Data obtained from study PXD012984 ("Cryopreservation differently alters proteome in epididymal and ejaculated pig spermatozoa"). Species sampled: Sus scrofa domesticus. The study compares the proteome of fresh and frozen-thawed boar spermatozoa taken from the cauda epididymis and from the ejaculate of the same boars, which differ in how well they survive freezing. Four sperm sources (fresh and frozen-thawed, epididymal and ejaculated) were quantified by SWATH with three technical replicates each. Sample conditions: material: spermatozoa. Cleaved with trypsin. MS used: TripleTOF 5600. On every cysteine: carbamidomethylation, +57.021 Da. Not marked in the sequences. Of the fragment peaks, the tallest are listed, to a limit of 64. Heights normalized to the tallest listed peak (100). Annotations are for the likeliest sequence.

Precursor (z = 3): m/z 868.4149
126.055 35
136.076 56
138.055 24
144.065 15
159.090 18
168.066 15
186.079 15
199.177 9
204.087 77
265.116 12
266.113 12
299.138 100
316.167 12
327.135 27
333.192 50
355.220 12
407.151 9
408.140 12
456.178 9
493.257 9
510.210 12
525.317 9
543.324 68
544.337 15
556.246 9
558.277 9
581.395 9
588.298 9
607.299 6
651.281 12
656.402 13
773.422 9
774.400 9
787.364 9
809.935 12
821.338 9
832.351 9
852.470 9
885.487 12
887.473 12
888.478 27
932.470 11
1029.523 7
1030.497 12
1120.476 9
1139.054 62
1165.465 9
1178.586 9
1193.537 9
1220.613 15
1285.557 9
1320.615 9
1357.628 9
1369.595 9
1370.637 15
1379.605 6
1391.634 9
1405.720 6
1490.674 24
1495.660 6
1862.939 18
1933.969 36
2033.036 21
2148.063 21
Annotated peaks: {"333.19": "y2 +WK", "543.32": "y4 +PL", "809.94": "y13^2", "1862.94": "y15 +DE", "1933.97": "y16 +A", "2033.04": "y17 +V", "2148.06": "y18 +D", "1139.05": "y19^2 +E", "327.14": "b2 +YY", "456.18": "b3 +E", "316.17": "y2-NH3", "525.32": "y4-H2O", "299.14": "a2", "408.14": "int. YED", "136.08": "imm(Y)", "159.09": "imm(W)"}
What it could be:
- YYEDVADEYRDQEGTLLPLWK	0.90
Mods: none; Formula: C119H171N27O39; Intensity explained: 46%; Bond coverage: 8 of 20; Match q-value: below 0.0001; Measured neutral mass: 2602.223 Da; Order not shown by the fragments: D7-E8, Y9-L17, P18-L19, W20-K21